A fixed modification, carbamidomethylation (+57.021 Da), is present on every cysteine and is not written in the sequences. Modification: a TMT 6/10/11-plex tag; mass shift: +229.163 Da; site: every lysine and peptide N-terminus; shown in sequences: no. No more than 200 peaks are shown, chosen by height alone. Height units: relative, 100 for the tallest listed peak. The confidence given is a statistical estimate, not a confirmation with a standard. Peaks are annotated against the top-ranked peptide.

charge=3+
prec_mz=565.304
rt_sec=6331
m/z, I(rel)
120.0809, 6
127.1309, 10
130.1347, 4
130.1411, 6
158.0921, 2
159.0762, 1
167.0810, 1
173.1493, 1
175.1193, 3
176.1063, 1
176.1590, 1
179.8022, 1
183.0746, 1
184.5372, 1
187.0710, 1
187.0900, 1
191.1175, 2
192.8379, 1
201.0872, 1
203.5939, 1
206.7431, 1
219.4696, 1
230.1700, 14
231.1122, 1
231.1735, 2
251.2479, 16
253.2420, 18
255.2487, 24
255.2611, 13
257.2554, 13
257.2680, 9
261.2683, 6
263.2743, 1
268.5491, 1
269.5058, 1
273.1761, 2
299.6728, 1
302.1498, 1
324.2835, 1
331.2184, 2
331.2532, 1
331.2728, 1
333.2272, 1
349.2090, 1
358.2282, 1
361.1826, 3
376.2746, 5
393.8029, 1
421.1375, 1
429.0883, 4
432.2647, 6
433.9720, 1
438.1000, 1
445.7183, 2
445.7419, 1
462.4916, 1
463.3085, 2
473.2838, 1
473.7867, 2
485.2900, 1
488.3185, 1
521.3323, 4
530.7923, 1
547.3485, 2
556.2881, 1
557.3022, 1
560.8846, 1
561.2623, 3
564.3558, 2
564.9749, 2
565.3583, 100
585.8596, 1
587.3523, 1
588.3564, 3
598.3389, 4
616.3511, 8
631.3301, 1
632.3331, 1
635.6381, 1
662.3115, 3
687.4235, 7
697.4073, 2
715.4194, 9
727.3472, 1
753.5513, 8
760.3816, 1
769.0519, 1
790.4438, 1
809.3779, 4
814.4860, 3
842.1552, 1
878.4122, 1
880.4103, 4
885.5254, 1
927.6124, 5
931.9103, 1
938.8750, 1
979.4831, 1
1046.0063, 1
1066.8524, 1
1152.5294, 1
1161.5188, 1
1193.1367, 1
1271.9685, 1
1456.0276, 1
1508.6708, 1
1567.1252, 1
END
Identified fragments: 175.1193 [y(1)+ +R] | 361.1826 [y(3)+ +GE] | 561.2623 [y(5)+ +AE] | 662.3115 [y(6)+ +T] | 809.3779 [y(7)+ +F] | 880.4103 [y(8)+ +A] | 979.4831 [y(9)+ +V] | 331.2184 [b(1)+ +T] | 432.2647 [b(2)+ +T] | 616.3511 [b(4)+ +PS] | 715.4194 [b(5)+ +V] | 814.4860 [b(6)+ +V] | 885.5254 [b(7)+ +A] | 158.0921 [y(1)-NH3+] | 598.3389 [b(4)-H2O+] | 697.4073 [b(5)-H2O+] | 588.3564 [a(4)+] | 687.4235 [a(5)+] | 120.0809 [F immonium] | 230.1700 [intact tag] | 127.1309 [reporter ion] | 130.1347 [reporter ion] | 130.1411 [reporter ion] | 231.1735 [intact tag isotope]
Candidate sequences: {"TTPSVVAFTAEGER": "99%"}
Chemical formula: C71[13C]4H121N18[15N]O25
Calculated mass: 1692.8886 Da
Backbone bonds with an ion: 10 of 13
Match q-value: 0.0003

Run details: Species of origin: Cyprinodon variegatus. Sample details: run type: fraction series; material: liver; sex: male; TMT mix: 5 ethinyl estradiol 100 ng/L pools and 5 solvent control (DMSO) pools; time: 7 days exposure. Protein digestion was performed with trypsin. Spectra were acquired on LTQ Orbitrap Elite.